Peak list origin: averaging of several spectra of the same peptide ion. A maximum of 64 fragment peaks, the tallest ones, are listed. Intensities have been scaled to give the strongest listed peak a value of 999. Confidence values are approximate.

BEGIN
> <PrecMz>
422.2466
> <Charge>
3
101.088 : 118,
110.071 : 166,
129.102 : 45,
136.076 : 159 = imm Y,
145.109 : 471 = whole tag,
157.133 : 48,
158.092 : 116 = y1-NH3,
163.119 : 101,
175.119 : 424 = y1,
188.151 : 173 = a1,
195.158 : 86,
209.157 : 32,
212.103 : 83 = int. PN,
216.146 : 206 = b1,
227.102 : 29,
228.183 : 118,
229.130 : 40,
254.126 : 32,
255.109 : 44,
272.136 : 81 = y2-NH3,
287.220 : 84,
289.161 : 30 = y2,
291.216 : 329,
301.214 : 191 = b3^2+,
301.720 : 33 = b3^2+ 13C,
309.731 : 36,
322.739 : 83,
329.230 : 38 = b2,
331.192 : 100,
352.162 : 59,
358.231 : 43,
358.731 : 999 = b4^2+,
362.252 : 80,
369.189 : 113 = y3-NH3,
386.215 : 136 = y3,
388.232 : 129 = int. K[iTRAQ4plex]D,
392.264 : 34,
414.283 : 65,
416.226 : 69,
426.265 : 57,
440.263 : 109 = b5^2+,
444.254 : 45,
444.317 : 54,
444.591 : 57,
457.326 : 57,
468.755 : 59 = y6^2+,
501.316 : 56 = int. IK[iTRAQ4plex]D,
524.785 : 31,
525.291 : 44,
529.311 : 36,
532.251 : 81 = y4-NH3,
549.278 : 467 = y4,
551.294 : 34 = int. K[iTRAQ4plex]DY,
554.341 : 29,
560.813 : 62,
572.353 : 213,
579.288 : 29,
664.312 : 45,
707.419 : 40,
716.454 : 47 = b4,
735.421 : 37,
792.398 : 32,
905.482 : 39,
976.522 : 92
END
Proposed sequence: [iTRAQ4plex]-AIK[iTRAQ4plex]DYPNR
Confidence: secure, 99%
Modified residues: an iTRAQ 4-plex tag on the N-terminus and an iTRAQ 4-plex tag on K3 | Calculated monoisotopic mass: 1263.7179 Da | Bonds covered: 7 of 7 | Protein match: Rubisco accumulation factor 1.2, chloroplastic (RAF1.2, Q9SR19) | Protein's organism: Arabidopsis thaliana

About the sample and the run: Organism of origin: Arabidopsis thaliana. Acquired with HCD fragmentation.